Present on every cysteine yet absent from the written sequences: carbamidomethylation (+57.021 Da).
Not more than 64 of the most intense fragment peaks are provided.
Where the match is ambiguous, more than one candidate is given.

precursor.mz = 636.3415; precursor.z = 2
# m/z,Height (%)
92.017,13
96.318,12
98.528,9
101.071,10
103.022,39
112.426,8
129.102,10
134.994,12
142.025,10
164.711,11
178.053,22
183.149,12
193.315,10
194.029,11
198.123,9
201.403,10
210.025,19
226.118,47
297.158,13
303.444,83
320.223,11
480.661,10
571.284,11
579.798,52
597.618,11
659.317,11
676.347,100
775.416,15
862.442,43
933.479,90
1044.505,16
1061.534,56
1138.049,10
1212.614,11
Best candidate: IPQASVPEFQR (0.99)
Chemical formula: C57H90N16O17 | Calculated monoisotopic mass: 1270.6670 Da | Matched intensity: 59% | Stretches of unproven order: P7-R11
Fragment assignments: 101.071 imm(Q) | 183.149 a2+ | 198.123 PQ-CO internal | 226.118 PQ internal | 297.158 PQA internal | 571.284 y10-NH3++ | 579.798 y10++ | 659.317 y5-NH3+ | 676.347 y5+ | 775.416 y6+ | 862.442 y7+ | 933.479 y8+ | 1044.505 y9-NH3+ | 1061.534 y9+

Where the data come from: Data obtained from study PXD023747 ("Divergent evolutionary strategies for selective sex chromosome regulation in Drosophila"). The sample is from Drosophila virilis. Recorded for this sample: treatment: FLAG pull-down of MSL2vir-FLAG; extract: anti-FLAG affinity purification, on-bead tryptic digest. Protease used: trypsin. Instrument used: Q Exactive HF. Fragmentation used: HCD.